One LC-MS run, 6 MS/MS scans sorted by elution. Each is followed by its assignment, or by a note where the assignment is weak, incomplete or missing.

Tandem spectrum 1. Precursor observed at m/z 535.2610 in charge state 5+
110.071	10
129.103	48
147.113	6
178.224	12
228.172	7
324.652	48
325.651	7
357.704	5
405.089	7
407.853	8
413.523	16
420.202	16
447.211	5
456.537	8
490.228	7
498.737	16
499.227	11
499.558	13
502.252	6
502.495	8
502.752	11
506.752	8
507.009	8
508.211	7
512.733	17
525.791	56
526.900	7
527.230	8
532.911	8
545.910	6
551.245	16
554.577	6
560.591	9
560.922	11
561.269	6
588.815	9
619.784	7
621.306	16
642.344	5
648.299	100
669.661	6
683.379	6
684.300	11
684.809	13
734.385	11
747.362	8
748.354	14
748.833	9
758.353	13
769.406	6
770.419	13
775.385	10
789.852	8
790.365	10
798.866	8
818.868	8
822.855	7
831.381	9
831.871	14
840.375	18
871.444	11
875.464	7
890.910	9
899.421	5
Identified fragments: 420.202 [y3]; 551.245 [y4]; 648.299 [y5]; 324.652 [y5 2+]; 747.362 [y6]; 875.464 [y7]; 588.815 [y10 2+]; 512.733 [b8 2+]; 619.784 [b10 2+]; 413.523 [b10 3+]; 684.300 [b11 2+]; 456.537 [b11 3+]; 499.227 [b12 3+]; 798.866 [b13 2+]; 532.911 [b13 3+]; 789.852 [b13-H2O 2+]; 840.375 [b14-H2O 2+]; 110.071 [immonium H]; 499.558 [b12 3+ 13C]
Candidate: HTTERDFHVDEQTTVKVPMMNR at M+1
Estimated confidence: favoured
Alternative assignments: HTTERDFHVDEQ(deam)TTVKVPMMNR [outside chance]
The 1 Da shift has two readings: isotope or deamidation.
Protein's organism: Bos taurus

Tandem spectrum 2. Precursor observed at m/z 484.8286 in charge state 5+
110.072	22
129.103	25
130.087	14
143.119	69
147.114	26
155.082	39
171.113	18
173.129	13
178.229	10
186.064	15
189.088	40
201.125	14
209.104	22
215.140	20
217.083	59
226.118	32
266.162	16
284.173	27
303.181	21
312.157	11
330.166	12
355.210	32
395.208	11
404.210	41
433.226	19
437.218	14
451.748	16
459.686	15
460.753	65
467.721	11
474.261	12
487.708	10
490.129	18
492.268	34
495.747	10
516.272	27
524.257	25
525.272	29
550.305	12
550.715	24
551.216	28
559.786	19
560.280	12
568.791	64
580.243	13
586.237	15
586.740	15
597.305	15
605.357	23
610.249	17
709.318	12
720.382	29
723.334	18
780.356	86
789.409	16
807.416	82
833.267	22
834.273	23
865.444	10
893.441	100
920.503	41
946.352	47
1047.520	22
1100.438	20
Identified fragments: -
Candidate: unassigned

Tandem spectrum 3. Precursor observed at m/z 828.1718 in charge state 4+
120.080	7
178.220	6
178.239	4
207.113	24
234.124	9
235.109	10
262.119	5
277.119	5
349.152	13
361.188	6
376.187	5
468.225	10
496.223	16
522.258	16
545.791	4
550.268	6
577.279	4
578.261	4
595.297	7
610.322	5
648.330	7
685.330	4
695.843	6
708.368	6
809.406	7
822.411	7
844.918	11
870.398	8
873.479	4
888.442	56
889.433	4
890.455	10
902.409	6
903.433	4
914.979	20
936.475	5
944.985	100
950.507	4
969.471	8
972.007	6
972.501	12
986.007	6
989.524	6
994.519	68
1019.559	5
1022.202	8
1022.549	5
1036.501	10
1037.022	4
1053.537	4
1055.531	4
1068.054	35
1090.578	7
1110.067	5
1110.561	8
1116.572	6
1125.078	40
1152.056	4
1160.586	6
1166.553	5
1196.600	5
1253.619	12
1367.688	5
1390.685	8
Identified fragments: 1055.531 [y9]; 376.187 [y10 3+]; 914.979 [y16 2+]; 610.322 [y16 3+]; 972.007 [y17 2+]; 1110.067 [y19 2+]; 1160.586 [y20 2+]; 648.330 [b5]; 890.455 [b7]; 989.524 [b8]; 1090.578 [b9]; 545.791 [b9 2+]; 1152.056 [y20-NH3 2+]; 972.501 [b8-NH3]; 844.918 [b14-NH3 2+]; 120.080 [immonium F]; 1110.561 [y19 2+ 13C]
Candidate: ARFSWIEVTFENPQVQIHASPEHVVMTR at M+1
Estimated confidence: uncertain
Alternative assignments: ARFSWIEVTFEN(deam)PQVQIHASPEHVVMTR [uncertain]
The 1 Da shift has two readings: isotope or deamidation.
Protein's organism: Bos taurus

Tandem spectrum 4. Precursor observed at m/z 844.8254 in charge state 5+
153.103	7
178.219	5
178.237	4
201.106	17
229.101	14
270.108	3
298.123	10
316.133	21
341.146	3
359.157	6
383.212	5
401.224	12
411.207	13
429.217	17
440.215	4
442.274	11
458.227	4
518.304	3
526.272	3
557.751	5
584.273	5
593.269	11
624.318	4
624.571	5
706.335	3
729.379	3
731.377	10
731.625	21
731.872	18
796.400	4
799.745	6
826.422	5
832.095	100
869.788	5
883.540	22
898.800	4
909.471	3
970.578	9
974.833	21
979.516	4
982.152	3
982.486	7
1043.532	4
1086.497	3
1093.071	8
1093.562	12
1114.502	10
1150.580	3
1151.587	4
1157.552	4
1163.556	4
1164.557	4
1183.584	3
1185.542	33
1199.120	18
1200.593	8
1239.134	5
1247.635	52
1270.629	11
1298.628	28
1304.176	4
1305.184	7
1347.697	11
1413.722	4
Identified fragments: 518.304 [y4]; 796.400 [y6]; 909.471 [y7]; 1043.532 [y16 2+]; 1093.071 [y17 2+]; 1150.580 [y18 2+]; 1199.120 [y19 2+]; 799.745 [y19 3+]; 1247.635 [y20 2+]; 832.095 [y20 3+]; 1304.176 [y21 2+]; 869.788 [y21 3+]; 1347.697 [y22 2+]; 898.800 [y22 3+]; 974.833 [y24 3+]; 359.157 [b4]; 458.227 [b5]; 1114.502 [b11]; 1185.542 [b12]; 1298.628 [b13]; 1239.134 [y20-NH3 2+]; 270.108 [b3-H2O]; 341.146 [b4-H2O]; 440.215 [b5-H2O]; 584.273 [b7-H2O]; 1157.552 [a12]; 1270.629 [a13]; 201.106 [internal-PM-CO]; 229.101 [internal-PM]; 298.123 [internal-PMS-H2O]; 316.133 [internal-PMS]; 429.217 [internal-IPMS]; 526.272 [internal-PMSLP]
Candidate: GTEAVGSTFLEAIPMSLPPDVEFNRPFLC(cam)ILYDRNTK, carrying a sodium ion in place of a proton (+21.982 Da) at an undetermined site
Estimated confidence: uncertain
Alternative assignments: none in contention

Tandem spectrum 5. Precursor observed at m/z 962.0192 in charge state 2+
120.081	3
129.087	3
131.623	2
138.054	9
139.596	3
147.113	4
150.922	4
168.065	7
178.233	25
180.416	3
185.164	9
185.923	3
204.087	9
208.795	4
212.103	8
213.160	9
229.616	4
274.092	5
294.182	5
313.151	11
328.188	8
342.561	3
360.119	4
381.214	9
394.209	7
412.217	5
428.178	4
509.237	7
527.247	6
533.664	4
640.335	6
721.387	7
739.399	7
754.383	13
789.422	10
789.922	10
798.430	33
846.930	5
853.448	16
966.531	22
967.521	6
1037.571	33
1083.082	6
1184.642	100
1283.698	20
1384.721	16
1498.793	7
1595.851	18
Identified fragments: 147.113 [y1]; 294.182 [y2]; 381.214 [y3]; 754.383 [y6]; 853.448 [y7]; 966.531 [y8]; 1037.571 [y9]; 1184.642 [y10]; 1283.698 [y11]; 1498.793 [y13]; 1595.851 [y14]; 798.430 [y14 2+]; 213.160 [b2]; 328.188 [b3]; 640.335 [b6]; 739.399 [b7]; 789.422 [y14-H2O 2+]; 789.922 [y14-NH3 2+]; 846.930 [y15-H2O 2+]; 721.387 [b7-H2O]; 185.164 [a2]; 212.103 [internal-PN]; 313.151 [internal-PNT]; 412.217 [internal-PNTV]; 428.178 [internal-DPNT]; 120.081 [immonium F]
Candidate: VLDPNTVFALVN(-nh3)YISFK
Estimated confidence: favoured
Alternative assignments: none in contention

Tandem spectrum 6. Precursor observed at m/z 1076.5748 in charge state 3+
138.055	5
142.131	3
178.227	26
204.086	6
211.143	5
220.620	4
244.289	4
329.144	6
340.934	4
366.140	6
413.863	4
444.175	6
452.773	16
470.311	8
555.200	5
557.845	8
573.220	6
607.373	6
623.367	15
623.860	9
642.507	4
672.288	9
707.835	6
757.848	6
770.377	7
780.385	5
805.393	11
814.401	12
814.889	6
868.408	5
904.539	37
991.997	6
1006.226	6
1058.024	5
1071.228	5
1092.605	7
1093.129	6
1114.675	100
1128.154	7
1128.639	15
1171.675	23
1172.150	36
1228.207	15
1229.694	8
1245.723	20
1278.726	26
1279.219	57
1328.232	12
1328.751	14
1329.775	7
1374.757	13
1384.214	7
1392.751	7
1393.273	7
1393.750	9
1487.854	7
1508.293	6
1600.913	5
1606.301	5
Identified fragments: -
Candidate: unassigned

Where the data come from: The sample was prepared from Mus musculus. Experimental condition: strain: MIN6; material: small extracellular vesicles from beta cells; treatment: pro-inflammatory cytokines. Proteins were cut into peptides with trypsin. Recorded with HCD fragmentation (instrument: Orbitrap Fusion Lumos).